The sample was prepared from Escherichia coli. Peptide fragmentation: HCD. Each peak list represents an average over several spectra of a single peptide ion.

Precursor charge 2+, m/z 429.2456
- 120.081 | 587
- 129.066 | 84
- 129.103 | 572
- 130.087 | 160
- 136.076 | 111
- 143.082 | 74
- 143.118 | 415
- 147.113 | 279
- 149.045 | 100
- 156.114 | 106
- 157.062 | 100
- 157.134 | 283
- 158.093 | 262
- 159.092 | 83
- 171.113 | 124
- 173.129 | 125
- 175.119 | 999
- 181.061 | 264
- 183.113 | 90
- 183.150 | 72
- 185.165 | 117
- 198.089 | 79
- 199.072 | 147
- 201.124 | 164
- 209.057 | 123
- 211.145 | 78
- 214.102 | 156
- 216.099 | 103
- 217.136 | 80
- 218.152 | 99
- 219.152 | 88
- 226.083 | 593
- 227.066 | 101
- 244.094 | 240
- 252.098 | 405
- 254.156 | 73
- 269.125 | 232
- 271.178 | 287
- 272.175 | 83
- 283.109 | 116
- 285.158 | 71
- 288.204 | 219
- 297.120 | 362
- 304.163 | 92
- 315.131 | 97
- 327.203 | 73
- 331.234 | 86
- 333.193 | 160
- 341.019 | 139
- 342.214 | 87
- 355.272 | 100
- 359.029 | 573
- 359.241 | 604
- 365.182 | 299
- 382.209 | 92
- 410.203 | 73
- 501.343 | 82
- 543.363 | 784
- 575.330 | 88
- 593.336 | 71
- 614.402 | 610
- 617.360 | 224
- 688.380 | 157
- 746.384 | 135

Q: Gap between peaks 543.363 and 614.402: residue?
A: The match is alanine (A): gap 71.039, residue mass 71.037.

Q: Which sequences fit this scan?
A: ENALAALR, 99%

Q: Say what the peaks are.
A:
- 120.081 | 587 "?"
- 129.066 | 84 "?"
- 129.103 | 572 "?"
- 130.087 | 160 "?"
- 136.076 | 111 "?"
- 143.082 | 74 "internal-AA"
- 143.118 | 415 "?"
- 147.113 | 279 "?"
- 149.045 | 100 "?"
- 156.114 | 106 "?"
- 157.062 | 100 "?"
- 157.134 | 283 "?"
- 158.093 | 262 "y1-NH3"
- 159.092 | 83 "?"
- 171.113 | 124 "?"
- 173.129 | 125 "?"
- 175.119 | 999 "y1"
- 181.061 | 264 "?"
- 183.113 | 90 "?"
- 183.150 | 72 "?"
- 185.165 | 117 "?"
- 198.089 | 79 "?"
- 199.072 | 147 "?"
- 201.124 | 164 "?"
- 209.057 | 123 "?"
- 211.145 | 78 "?"
- 214.102 | 156 "?"
- 216.099 | 103 "a2"
- 217.136 | 80 "?"
- 218.152 | 99 "?"
- 219.152 | 88 "?"
- 226.083 | 593 "b2-H2O"
- 227.066 | 101 "b2-NH3"
- 244.094 | 240 "b2"
- 252.098 | 405 "?"
- 254.156 | 73 "?"
- 269.125 | 232 "?"
- 271.178 | 287 "y2-NH3"
- 272.175 | 83 "?"
- 283.109 | 116 "?"
- 285.158 | 71 "?"
- 288.204 | 219 "y2"
- 297.120 | 362 "b3-H2O"
- 304.163 | 92 "?"
- 315.131 | 97 "b3"
- 327.203 | 73 "internal-ALAA"
- 331.234 | 86 "?"
- 333.193 | 160 "?"
- 341.019 | 139 "?"
- 342.214 | 87 "y3-NH3"
- 355.272 | 100 "?"
- 359.029 | 573 "?"
- 359.241 | 604 "y3"
- 365.182 | 299 "?"
- 382.209 | 92 "?"
- 410.203 | 73 "b4-H2O"
- 501.343 | 82 "?"
- 543.363 | 784 "y5"
- 575.330 | 88 "?"
- 593.336 | 71 "?"
- 614.402 | 610 "y6"
- 617.360 | 224 "?"
- 688.380 | 157 "?"
- 746.384 | 135 "?"

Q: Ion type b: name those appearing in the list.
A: b2 and b3.

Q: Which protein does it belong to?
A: 3,4-dihydroxy-2-butanone 4-phosphate synthase (ribB, P0A7J0), residues 17 to 24.

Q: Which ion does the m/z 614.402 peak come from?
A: m/z 614.402 is labelled y6, which refers to the last 6 residues (ALAALR), charge 1+.

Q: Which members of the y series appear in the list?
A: y1, y2, y3, y5 and y6.